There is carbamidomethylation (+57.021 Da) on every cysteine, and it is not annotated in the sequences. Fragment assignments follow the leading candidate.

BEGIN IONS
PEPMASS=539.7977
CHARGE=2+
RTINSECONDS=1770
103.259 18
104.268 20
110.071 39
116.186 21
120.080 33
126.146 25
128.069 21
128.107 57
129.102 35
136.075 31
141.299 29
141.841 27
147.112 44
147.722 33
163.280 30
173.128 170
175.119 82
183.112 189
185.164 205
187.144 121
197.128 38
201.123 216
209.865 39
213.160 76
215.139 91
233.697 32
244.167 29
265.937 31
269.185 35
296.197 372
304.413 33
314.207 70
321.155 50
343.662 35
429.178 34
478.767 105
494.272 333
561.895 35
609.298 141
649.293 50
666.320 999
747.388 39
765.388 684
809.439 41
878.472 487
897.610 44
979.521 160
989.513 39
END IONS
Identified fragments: y1 +R at 175.119 | y4 +GVY at 494.272 | y5 +D at 609.298 | y6 +G at 666.320 | y7 +V at 765.388 | y8 +L at 878.472 | y9 +T at 979.521 | b2 +VT at 201.123 | b3 +L at 314.207 | y2-17 at 321.155 | y6-17 at 649.293 | b2-18 at 183.112 | b3-18 at 296.197 | a2 at 173.128 | LV-28 internal at 185.164 | TL-28 internal at 187.144 | TL-18 internal at 197.128 | LV internal at 213.160 | TL internal at 215.139 | imm(Y) at 136.075
Proposed peptides:
* VTLVGDGVYR (high)
Chemical formula: C48H79N13O15
Matched intensity: 82%
Backbone bonds with an ion: 7 of 9
From protein: YD repeat protein (Fjoh_0606, A5FMC0)
Position in protein: 989-998
Protein's organism: Flavobacterium johnsoniae

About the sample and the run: Sample organism: Flavobacterium johnsoniae UW101. Recorded for this sample: strain: UW101; extract: SDS-PAGE gel bands, trypsin digest. Protease used: trypsin. Spectrometer: Orbitrap Fusion Lumos.